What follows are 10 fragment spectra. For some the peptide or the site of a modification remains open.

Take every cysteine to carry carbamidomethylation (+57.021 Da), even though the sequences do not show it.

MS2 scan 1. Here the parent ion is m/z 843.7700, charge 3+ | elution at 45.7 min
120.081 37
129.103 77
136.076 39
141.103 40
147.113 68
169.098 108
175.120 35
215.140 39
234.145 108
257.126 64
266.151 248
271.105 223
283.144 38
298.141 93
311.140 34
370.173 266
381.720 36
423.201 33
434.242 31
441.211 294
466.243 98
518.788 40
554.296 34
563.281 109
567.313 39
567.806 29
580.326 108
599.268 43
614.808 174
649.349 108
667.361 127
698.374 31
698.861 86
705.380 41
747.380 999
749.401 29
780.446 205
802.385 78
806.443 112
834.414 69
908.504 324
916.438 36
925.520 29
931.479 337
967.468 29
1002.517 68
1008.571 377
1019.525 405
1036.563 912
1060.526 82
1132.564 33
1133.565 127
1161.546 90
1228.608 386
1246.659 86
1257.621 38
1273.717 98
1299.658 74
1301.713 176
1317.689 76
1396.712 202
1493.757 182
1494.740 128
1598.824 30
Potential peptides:
- RYFISLQQPPAPAEPESAVDVSK	90%
Matched intensity: 78%
Bond coverage: 14 of 22
Peak identities:
120.081 37 imm(F)
129.103 77 y1-H2O
136.076 39 imm(Y)
141.103 40 int PA-CO
147.113 68 y1
169.098 108 int PA
175.120 35 none
215.140 39 none
234.145 108 y2
257.126 64 int QQ
266.151 248 int PPA
271.105 223 none
283.144 38 int YF-CO
298.141 93 int PAE
311.140 34 int YF
370.173 266 none
381.720 36 b6-H2O^2
423.201 33 none
434.242 31 int PPAPA
441.211 294 none
466.243 98 y9^2
518.788 40 b8^2
554.296 34 none
563.281 109 int PPAPAE
567.313 39 b9^2
567.806 29 none
580.326 108 b4
599.268 43 int PESAVD
614.808 174 y12^2
649.349 108 b5-H2O
667.361 127 b5
698.374 31 none
698.861 86 y14^2
705.380 41 y7
747.380 999 y15^2
749.401 29 none
780.446 205 b6
802.385 78 none
806.443 112 none
834.414 69 y8
908.504 324 b7
916.438 36 none
925.520 29 none
931.479 337 y9
967.468 29 none
1002.517 68 none
1008.571 377 a8
1019.525 405 b8-NH3
1036.563 912 b8
1060.526 82 y10
1132.564 33 none
1133.565 127 none
1161.546 90 none
1228.608 386 y12
1246.659 86 none
1257.621 38 none
1273.717 98 a11
1299.658 74 y13
1301.713 176 b11
1317.689 76 none
1396.712 202 y14
1493.757 182 y15
1494.740 128 none
1598.824 30 b14

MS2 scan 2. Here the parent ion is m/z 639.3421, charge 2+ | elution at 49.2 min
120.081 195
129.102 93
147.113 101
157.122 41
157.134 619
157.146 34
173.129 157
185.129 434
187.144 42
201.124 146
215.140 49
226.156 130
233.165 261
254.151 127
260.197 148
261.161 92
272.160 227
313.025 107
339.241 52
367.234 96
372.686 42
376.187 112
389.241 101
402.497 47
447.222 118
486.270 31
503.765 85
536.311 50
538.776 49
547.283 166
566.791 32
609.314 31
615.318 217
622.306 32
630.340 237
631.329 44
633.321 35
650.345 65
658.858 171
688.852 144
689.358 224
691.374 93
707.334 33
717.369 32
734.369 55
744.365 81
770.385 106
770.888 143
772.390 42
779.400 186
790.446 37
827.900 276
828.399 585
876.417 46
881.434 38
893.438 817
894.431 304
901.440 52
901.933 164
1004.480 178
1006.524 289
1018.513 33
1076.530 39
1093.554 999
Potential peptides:
- ALSLNENFELK	99%
Matched intensity: 56%
Bond coverage: 8 of 10
Peak identities:
120.081 195 imm(F)
129.102 93 y1-H2O
147.113 101 y1
157.122 41 none
157.134 619 a2
157.146 34 none
173.129 157 int LS-CO
185.129 434 b2
187.144 42 none
201.124 146 int LS
215.140 49 none
226.156 130 none
233.165 261 none
254.151 127 b3-H2O
260.197 148 y2
261.161 92 none
272.160 227 b3
313.025 107 none
339.241 52 none
367.234 96 b4-H2O
372.686 42 none
376.187 112 none
389.241 101 y3
402.497 47 none
447.222 118 y7^2
486.270 31 none
503.765 85 y8^2
536.311 50 y4
538.776 49 none
547.283 166 y9^2
566.791 32 none
609.314 31 none
615.318 217 none
622.306 32 none
630.340 237 precursor-H2O^2
631.329 44 none
633.321 35 y5-NH3
650.345 65 none
658.858 171 none
688.852 144 none
689.358 224 none
691.374 93 none
707.334 33 none
717.369 32 none
734.369 55 none
744.365 81 none
770.385 106 none
770.888 143 none
772.390 42 none
779.400 186 y6
790.446 37 none
827.900 276 none
828.399 585 none
876.417 46 y7-NH3
881.434 38 none
893.438 817 y7
894.431 304 none
901.440 52 none
901.933 164 none
1004.480 178 none
1006.524 289 y8
1018.513 33 none
1076.530 39 y9-NH3
1093.554 999 y9

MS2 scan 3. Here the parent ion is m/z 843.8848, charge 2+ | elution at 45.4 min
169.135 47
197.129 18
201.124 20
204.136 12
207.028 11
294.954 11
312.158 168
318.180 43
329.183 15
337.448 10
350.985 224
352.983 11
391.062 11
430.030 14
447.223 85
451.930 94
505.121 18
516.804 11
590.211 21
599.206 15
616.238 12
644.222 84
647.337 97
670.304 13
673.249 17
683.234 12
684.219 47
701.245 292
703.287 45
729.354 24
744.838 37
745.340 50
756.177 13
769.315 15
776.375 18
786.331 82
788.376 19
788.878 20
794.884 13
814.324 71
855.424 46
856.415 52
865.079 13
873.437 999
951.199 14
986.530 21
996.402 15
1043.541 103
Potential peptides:
- [Carbamyl]-Q[Deamidated]PVDCGIPESIENGK	70%
- [Carbamyl]-QPVDCGIPESIENGK with an M+1 precursor	20%
The 1 Da shift has two readings: isotope or deamidation.
Peak identities (first sequence):
169.135 47 int PV-CO
197.129 18 int PV
201.124 20 int SI
204.136 12 y2
207.028 11 none
294.954 11 none
312.158 168 int PVD
318.180 43 y3
329.183 15 none
337.448 10 none
350.985 224 none
352.983 11 none
391.062 11 none
430.030 14 none
447.223 85 y4
451.930 94 none
505.121 18 none
516.804 11 none
590.211 21 none
599.206 15 none
616.238 12 none
644.222 84 none
647.337 97 y6
670.304 13 int PESIEN
673.249 17 none
683.234 12 none
684.219 47 b6-NH3
701.245 292 none
703.287 45 none
729.354 24 none
744.838 37 none
745.340 50 none
756.177 13 none
769.315 15 none
776.375 18 y7
786.331 82 none
788.376 19 none
788.878 20 none
794.884 13 none
814.324 71 none
855.424 46 y8-H2O
856.415 52 y8-NH3
865.079 13 none
873.437 999 y8
951.199 14 none
986.530 21 y9
996.402 15 none
1043.541 103 y10

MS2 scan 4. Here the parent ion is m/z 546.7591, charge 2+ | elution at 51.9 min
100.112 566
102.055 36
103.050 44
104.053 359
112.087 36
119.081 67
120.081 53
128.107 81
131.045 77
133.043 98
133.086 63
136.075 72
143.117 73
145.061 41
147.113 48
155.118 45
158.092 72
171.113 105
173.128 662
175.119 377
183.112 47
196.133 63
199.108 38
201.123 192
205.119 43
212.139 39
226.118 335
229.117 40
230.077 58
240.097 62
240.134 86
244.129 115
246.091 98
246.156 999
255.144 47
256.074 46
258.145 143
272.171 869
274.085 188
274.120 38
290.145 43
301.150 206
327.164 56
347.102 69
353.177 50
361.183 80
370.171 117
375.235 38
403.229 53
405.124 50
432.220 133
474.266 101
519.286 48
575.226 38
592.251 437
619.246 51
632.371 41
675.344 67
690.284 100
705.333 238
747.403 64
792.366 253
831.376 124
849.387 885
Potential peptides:
- [Carbamyl]-SIGSLCADAR	99%
Matched intensity: 62%
Bond coverage: 9 of 9
Peak identities:
100.112 566 none
102.055 36 none
103.050 44 a1
104.053 359 none
112.087 36 imm(R-NH3)
119.081 67 none
120.081 53 none
128.107 81 none
131.045 77 b1
133.043 98 imm(C(cam))
133.086 63 none
136.075 72 none
143.117 73 int IG-CO
145.061 41 int GS
147.113 48 none
155.118 45 none
158.092 72 y1-NH3
171.113 105 int IG
173.128 662 int SL-CO
175.119 377 y1
183.112 47 int SL-H2O
196.133 63 none
199.108 38 none
201.123 192 int SL
205.119 43 none
212.139 39 none
226.118 335 b2-H2O
229.117 40 none
230.077 58 none
240.097 62 none
240.134 86 int IGS-H2O
244.129 115 b2
246.091 98 none
246.156 999 y2
255.144 47 none
256.074 46 none
258.145 143 int IGS
272.171 869 none
274.085 188 none
274.120 38 int LC
290.145 43 none
301.150 206 b3
327.164 56 none
347.102 69 int CAD
353.177 50 none
361.183 80 y3
370.171 117 b4-H2O
375.235 38 none
403.229 53 none
405.124 50 none
432.220 133 y4
474.266 101 none
519.286 48 none
575.226 38 y5-NH3
592.251 437 y5
619.246 51 none
632.371 41 none
675.344 67 none
690.284 100 none
705.333 238 y6
747.403 64 none
792.366 253 y7
831.376 124 y8-H2O
849.387 885 y8

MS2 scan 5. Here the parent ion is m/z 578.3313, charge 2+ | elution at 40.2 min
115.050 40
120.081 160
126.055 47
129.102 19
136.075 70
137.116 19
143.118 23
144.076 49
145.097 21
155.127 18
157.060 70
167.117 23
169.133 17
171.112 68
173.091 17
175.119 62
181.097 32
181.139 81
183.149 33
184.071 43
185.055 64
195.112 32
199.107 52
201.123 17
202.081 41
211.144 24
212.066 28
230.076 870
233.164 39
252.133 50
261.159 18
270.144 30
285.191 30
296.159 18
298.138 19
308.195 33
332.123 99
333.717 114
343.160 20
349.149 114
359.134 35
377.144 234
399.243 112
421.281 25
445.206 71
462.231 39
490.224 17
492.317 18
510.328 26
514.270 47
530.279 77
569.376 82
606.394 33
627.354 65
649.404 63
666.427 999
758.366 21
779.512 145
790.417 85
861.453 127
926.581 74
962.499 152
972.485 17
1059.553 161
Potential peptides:
- NN[Deamidated]FLPPIIAR	60%
- N[Deamidated]NFLPPIIAR	40%
Localization is not certain.
Peak identities (first sequence):
115.050 40 none
120.081 160 imm(F)
126.055 47 none
129.102 19 none
136.075 70 none
137.116 19 none
143.118 23 none
144.076 49 none
145.097 21 none
155.127 18 none
157.060 70 none
167.117 23 int PP-CO
169.133 17 none
171.112 68 none
173.091 17 none
175.119 62 y1
181.097 32 none
181.139 81 none
183.149 33 int LP-CO
184.071 43 none
185.055 64 none
195.112 32 int PP
199.107 52 none
201.123 17 none
202.081 41 a2
211.144 24 int LP
212.066 28 b2-H2O
230.076 870 b2
233.164 39 int FL-CO
252.133 50 none
261.159 18 int FL
270.144 30 none
285.191 30 y5^2
296.159 18 none
298.138 19 none
308.195 33 int LPP
332.123 99 none
333.717 114 y6^2
343.160 20 none
349.149 114 a3
359.134 35 b3-H2O
377.144 234 b3
399.243 112 none
421.281 25 int LPPI
445.206 71 none
462.231 39 a4
490.224 17 b4
492.317 18 int PPIIA
510.328 26 none
514.270 47 none
530.279 77 none
569.376 82 y5
606.394 33 none
627.354 65 none
649.404 63 y6-NH3
666.427 999 y6
758.366 21 none
779.512 145 y7
790.417 85 none
861.453 127 none
926.581 74 y8
962.499 152 none
972.485 17 none
1059.553 161 none

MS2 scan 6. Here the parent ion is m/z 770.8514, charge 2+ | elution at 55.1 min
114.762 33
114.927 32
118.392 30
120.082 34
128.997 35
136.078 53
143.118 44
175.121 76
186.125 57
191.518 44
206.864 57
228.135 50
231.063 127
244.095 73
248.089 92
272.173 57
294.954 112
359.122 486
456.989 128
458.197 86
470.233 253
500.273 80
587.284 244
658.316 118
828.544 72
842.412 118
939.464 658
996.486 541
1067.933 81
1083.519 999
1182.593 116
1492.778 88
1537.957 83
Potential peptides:
- DDQVSGPPSAPAEDR	99%
Matched intensity: 76%
Bond coverage: 9 of 14
Peak identities:
114.762 33 none
114.927 32 none
118.392 30 none
120.082 34 none
128.997 35 none
136.078 53 none
143.118 44 none
175.121 76 y1
186.125 57 none
191.518 44 none
206.864 57 none
228.135 50 int QV
231.063 127 b2
244.095 73 int DQ
248.089 92 none
272.173 57 none
294.954 112 none
359.122 486 b3
456.989 128 none
458.197 86 b4
470.233 253 y9^2
500.273 80 none
587.284 244 y5
658.316 118 y6
828.544 72 none
842.412 118 y8
939.464 658 y9
996.486 541 y10
1067.933 81 none
1083.519 999 y11
1182.593 116 y12
1492.778 88 none
1537.957 83 none

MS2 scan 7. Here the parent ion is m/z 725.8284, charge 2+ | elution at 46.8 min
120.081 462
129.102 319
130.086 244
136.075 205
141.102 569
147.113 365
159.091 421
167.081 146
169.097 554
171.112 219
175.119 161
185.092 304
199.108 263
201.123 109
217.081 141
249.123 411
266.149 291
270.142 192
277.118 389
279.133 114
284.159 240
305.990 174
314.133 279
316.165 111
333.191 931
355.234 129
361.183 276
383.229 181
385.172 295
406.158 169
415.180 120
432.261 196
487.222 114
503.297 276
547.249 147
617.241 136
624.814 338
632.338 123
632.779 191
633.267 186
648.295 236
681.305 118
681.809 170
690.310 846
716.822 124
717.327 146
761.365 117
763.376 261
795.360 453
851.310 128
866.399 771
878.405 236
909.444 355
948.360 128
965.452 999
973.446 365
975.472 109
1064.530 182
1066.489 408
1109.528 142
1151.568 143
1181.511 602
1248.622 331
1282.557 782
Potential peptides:
- APTDTSDMEAVWK	99%
Matched intensity: 53%
Bond coverage: 11 of 12
Peak identities:
120.081 462 none
129.102 319 y1-H2O
130.086 244 y1-NH3
136.075 205 none
141.102 569 a2
147.113 365 y1
159.091 421 imm(W)
167.081 146 none
169.097 554 b2
171.112 219 int AV
175.119 161 none
185.092 304 none
199.108 263 int PT
201.123 109 none
217.081 141 int TD
249.123 411 none
266.149 291 none
270.142 192 b3
277.118 389 none
279.133 114 none
284.159 240 none
305.990 174 none
314.133 279 int PTD
316.165 111 y2-NH3
333.191 931 y2
355.234 129 none
361.183 276 none
383.229 181 none
385.172 295 b4
406.158 169 none
415.180 120 int PTDT
432.261 196 y3
487.222 114 none
503.297 276 y4
547.249 147 none
617.241 136 int PTDTSD
624.814 338 none
632.338 123 y5
632.779 191 y11-H2O^2
633.267 186 y11-NH3^2
648.295 236 none
681.305 118 y12-H2O^2
681.809 170 y12-H2O^2+i
690.310 846 y12^2
716.822 124 precursor-H2O^2
717.327 146 precursor-H2O^2+i
761.365 117 none
763.376 261 y6
795.360 453 none
851.310 128 none
866.399 771 none
878.405 236 y7
909.444 355 none
948.360 128 b9
965.452 999 none
973.446 365 none
975.472 109 none
1064.530 182 none
1066.489 408 y9
1109.528 142 none
1151.568 143 none
1181.511 602 y10
1248.622 331 none
1282.557 782 y11

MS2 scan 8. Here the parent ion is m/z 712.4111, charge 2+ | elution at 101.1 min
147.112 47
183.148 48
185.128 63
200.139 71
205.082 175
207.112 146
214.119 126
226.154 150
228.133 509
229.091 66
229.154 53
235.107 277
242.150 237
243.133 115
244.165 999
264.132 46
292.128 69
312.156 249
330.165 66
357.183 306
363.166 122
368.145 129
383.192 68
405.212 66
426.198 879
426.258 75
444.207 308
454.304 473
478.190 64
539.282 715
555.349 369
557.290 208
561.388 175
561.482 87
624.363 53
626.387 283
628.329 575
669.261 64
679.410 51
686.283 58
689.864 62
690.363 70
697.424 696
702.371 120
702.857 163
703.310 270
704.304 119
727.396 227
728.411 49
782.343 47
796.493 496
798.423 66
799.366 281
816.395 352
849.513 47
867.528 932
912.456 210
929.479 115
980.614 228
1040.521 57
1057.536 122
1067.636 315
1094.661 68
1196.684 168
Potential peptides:
- [Carbamyl]-AIESIAVAATPIPK	99%
Matched intensity: 68%
Bond coverage: 11 of 13
Peak identities:
147.112 47 y1
183.148 48 none
185.128 63 int IA
200.139 71 a2
205.082 175 none
207.112 146 none
214.119 126 none
226.154 150 y2-H2O
228.133 509 b2
229.091 66 none
229.154 53 none
235.107 277 none
242.150 237 int AVA
243.133 115 int IE
244.165 999 y2
264.132 46 none
292.128 69 none
312.156 249 int IES-H2O
330.165 66 int IES
357.183 306 none
363.166 122 none
368.145 129 none
383.192 68 none
405.212 66 none
426.198 879 b4-H2O
426.258 75 none
444.207 308 b4
454.304 473 y4
478.190 64 none
539.282 715 b5-H2O
555.349 369 y5
557.290 208 b5
561.388 175 none
561.482 87 none
624.363 53 none
626.387 283 y6
628.329 575 b6
669.261 64 none
679.410 51 y7-H2O
686.283 58 none
689.864 62 none
690.363 70 none
697.424 696 y7
702.371 120 none
702.857 163 none
703.310 270 none
704.304 119 none
727.396 227 b7
728.411 49 none
782.343 47 none
796.493 496 y8
798.423 66 none
799.366 281 none
816.395 352 none
849.513 47 y9-H2O
867.528 932 y9
912.456 210 none
929.479 115 none
980.614 228 y10
1040.521 57 none
1057.536 122 none
1067.636 315 y11
1094.661 68 none
1196.684 168 y12

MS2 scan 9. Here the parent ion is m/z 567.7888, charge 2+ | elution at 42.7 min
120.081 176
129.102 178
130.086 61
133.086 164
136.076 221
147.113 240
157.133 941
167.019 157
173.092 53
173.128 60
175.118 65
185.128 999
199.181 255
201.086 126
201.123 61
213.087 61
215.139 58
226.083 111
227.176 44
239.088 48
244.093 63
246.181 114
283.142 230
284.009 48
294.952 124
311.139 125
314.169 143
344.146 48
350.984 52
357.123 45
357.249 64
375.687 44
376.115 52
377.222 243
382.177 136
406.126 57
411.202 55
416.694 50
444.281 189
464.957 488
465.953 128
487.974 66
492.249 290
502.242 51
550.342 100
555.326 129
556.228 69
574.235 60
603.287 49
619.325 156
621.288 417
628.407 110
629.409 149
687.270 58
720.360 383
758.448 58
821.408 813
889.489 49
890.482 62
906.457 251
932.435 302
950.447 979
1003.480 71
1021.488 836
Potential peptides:
- IAETVEDMVK	99%
Matched intensity: 62%
Bond coverage: 9 of 9
Peak identities:
120.081 176 none
129.102 178 y1-H2O
130.086 61 y1-NH3
133.086 164 none
136.076 221 none
147.113 240 y1
157.133 941 a2
167.019 157 none
173.092 53 int AE-CO
173.128 60 int TV-CO
175.118 65 none
185.128 999 b2
199.181 255 none
201.086 126 int AE
201.123 61 int TV
213.087 61 none
215.139 58 none
226.083 111 none
227.176 44 none
239.088 48 none
244.093 63 none
246.181 114 y2
283.142 230 none
284.009 48 none
294.952 124 none
311.139 125 none
314.169 143 b3
344.146 48 int VED
350.984 52 none
357.123 45 none
357.249 64 none
375.687 44 none
376.115 52 int EDM
377.222 243 y3
382.177 136 none
406.126 57 none
411.202 55 none
416.694 50 none
444.281 189 none
464.957 488 none
465.953 128 none
487.974 66 none
492.249 290 y4
502.242 51 y9-H2O^2
550.342 100 none
555.326 129 none
556.228 69 none
574.235 60 none
603.287 49 none
619.325 156 none
621.288 417 y5
628.407 110 none
629.409 149 none
687.270 58 none
720.360 383 y6
758.448 58 none
821.408 813 y7
889.489 49 none
890.482 62 none
906.457 251 none
932.435 302 y8-H2O
950.447 979 y8
1003.480 71 y9-H2O
1021.488 836 y9

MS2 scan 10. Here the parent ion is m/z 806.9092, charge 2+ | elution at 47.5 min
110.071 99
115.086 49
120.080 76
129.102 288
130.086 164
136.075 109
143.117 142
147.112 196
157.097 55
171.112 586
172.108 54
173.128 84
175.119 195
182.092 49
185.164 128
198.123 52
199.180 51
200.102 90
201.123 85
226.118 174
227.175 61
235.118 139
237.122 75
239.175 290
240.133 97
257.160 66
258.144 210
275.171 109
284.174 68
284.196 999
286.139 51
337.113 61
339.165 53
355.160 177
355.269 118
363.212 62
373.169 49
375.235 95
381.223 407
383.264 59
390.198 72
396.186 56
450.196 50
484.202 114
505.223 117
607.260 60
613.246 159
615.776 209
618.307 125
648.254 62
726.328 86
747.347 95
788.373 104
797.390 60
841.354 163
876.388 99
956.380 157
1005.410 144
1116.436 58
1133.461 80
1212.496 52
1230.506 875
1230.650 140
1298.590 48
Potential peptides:
- VALVPQEEELDDQK	99%
Matched intensity: 47%
Bond coverage: 10 of 13
Peak identities:
110.071 99 none
115.086 49 none
120.080 76 none
129.102 288 y1-H2O
130.086 164 y1-NH3
136.075 109 none
143.117 142 a2
147.112 196 y1
157.097 55 none
171.112 586 b2
172.108 54 none
173.128 84 none
175.119 195 none
182.092 49 none
185.164 128 none
198.123 52 none
199.180 51 none
200.102 90 none
201.123 85 none
226.118 174 none
227.175 61 none
235.118 139 none
237.122 75 none
239.175 290 none
240.133 97 none
257.160 66 y2-H2O
258.144 210 y2-NH3
275.171 109 y2
284.174 68 none
284.196 999 b3
286.139 51 none
337.113 61 none
339.165 53 none
355.160 177 int PQE
355.269 118 a4
363.212 62 none
373.169 49 y3-NH3
375.235 95 none
381.223 407 none
383.264 59 b4
390.198 72 y3
396.186 56 none
450.196 50 none
484.202 114 int PQEE
505.223 117 y4
607.260 60 y10-NH3^2
613.246 159 int PQEEE
615.776 209 y10^2
618.307 125 y5
648.254 62 none
726.328 86 int PQEEEL
747.347 95 y6
788.373 104 none
797.390 60 none
841.354 163 none
876.388 99 y7
956.380 157 none
1005.410 144 none
1116.436 58 none
1133.461 80 none
1212.496 52 none
1230.506 875 none
1230.650 140 none
1298.590 48 none

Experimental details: Sample origin: Homo sapiens. Method used for fragmentation: HCD.